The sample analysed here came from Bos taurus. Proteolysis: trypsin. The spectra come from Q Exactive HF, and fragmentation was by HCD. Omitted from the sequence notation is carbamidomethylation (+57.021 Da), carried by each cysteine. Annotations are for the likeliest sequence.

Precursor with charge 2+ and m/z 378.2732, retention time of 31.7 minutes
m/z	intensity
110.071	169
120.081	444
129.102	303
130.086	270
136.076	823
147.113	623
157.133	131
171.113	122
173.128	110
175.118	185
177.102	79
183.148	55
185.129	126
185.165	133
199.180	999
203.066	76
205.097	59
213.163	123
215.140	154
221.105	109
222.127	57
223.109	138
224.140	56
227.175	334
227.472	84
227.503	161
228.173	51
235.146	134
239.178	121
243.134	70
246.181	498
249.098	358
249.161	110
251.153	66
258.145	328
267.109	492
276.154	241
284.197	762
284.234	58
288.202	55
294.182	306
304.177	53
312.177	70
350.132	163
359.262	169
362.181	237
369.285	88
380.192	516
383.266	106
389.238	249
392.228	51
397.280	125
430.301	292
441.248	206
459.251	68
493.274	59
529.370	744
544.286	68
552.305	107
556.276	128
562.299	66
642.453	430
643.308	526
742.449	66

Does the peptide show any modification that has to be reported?
No modification to report.

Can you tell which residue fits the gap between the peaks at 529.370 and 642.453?
The peaks are 113.083 apart, matching leucine or isoleucine (L/I) with residue mass 113.084.

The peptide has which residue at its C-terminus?
Lysine, K.

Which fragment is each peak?
199.180,a2+
284.197,int LVA
529.370,y5+
147.113,y1+
246.181,y2+
642.453,y6+
227.175,b2+
129.102,y1-H2O+
430.301,y4+
130.086,y1-NH3+
359.262,y3+
397.280,b4+
383.266,int VAIV
369.285,a4+

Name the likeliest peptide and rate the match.
ILVAIVK (firm)

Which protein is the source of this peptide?
26S proteasome non-ATPase regulatory subunit 12 (PSMD12, Q2KJ25), residues 66 to 72 (not unique: other genes encoding it, 2).

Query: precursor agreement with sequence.
By calculation the m/z is 378.2731, which means an error of +0.2 ppm.